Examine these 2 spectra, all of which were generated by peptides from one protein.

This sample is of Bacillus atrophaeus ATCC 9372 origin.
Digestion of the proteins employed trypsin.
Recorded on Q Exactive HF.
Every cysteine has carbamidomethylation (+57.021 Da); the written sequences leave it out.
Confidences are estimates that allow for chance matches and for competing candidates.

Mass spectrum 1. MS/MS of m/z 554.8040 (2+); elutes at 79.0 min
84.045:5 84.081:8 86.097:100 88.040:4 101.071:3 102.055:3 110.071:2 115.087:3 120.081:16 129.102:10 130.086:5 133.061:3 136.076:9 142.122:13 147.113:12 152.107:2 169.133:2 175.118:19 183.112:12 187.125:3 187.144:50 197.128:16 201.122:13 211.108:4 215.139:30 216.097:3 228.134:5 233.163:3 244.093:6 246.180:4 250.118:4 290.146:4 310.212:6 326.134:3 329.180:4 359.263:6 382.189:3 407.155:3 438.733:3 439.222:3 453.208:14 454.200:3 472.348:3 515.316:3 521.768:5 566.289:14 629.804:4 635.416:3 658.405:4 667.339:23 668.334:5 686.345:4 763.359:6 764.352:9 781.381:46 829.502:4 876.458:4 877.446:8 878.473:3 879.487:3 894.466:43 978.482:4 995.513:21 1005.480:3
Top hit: ITLNTLYDR [high]
Peak labels: 86.10 [imm L/I], 187.14 [a2], 781.38 [y6], 894.47 [y7], 215.14 [b2], 667.34 [y5], 995.51 [y8], 175.12 [y1], 197.13 [b2-H2O], 566.29 [y4], 453.21 [y3], 136.08 [imm Y], 764.35 [y6-NH3], 877.45 [y7-NH3], 310.21 [b3-H2O], 228.13 [int(LN)], 978.48 [y8-NH3], 876.46 [y7-H2O], 88.04 [imm D], 329.18 [int(TLN)], 290.15 [y2], 439.22 [y7-NH3(2+)], 382.19 [y6-H2O(2+)], 438.73 [y7-H2O(2+)], 216.10 [int(NT)]

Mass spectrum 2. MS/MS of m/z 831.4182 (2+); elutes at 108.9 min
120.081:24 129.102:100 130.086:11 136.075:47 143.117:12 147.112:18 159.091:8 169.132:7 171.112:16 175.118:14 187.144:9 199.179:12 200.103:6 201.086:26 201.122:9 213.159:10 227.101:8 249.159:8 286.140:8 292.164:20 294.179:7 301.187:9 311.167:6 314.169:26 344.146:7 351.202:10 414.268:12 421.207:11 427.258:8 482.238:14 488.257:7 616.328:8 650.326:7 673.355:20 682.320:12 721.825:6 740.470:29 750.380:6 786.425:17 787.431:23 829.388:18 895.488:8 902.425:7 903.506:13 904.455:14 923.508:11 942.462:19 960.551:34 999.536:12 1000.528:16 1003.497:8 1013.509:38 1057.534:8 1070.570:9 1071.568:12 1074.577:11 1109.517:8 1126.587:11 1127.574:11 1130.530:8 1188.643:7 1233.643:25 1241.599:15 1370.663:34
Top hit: YKEDIALFAEMGFK [high]
Peak labels: 129.10 [y1-H2O], 136.08 [imm Y], 1013.51 [y9], 1370.66 [y12], 120.08 [imm F], 292.16 [b2], 942.46 [y8], 829.39 [y7], 147.11 [y1], 1241.60 [y11], 482.24 [y4], 682.32 [y6], 130.09 [y1-NH3], 1126.59 [y10], 421.21 [b3], 351.20 [y3], 294.18 [y2]

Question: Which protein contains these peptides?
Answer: Aryl-phospho-beta-d-glucosidase (BATR1942_17655, A0ABN3ZHN1).

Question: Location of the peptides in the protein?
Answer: YKEDIALFAEMGFK (68-81), ITLNTLYDR (351-359).

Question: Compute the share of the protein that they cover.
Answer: Coverage: 23 of 469 residues, 5%.